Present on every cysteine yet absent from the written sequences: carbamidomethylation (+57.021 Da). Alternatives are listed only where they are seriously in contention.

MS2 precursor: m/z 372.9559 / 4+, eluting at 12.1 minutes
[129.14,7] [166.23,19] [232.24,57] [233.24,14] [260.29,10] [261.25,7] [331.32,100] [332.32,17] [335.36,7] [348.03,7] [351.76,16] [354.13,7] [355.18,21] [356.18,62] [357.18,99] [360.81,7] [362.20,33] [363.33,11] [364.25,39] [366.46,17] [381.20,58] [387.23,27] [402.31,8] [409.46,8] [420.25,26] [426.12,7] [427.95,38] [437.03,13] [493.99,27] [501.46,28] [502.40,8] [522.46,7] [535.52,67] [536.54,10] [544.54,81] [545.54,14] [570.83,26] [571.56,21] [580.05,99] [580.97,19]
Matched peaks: 331.32: y3, 580.05: b11^2, 544.54: b10^2, 232.24: y2, 493.99: b9^2, 570.83: b11-H2O^2, 166.23: y3^2, 402.31: y4, 426.12: y12^3
Best match: GRQPPAHLETAVGR
Conf.: 90%
Also possible: none in contention
Mods: none
Chemical formula: C63H105N23O19
Calculated monoisotopic mass: 1487.7957 Da
Error: -0.8 ppm
Share of listed intensity explained: 37%
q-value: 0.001
Protein match: Small ribosomal subunit protein mS31 (Mrps31, B0BN56)
Taxon: Rattus norvegicus

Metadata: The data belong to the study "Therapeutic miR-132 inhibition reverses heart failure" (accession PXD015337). Material from Rattus norvegicus was analysed. The peptides come from proteins digested with trypsin. Measured on Orbitrap Fusion Lumos. Expect fragment mass errors of up to 0.5 m/z.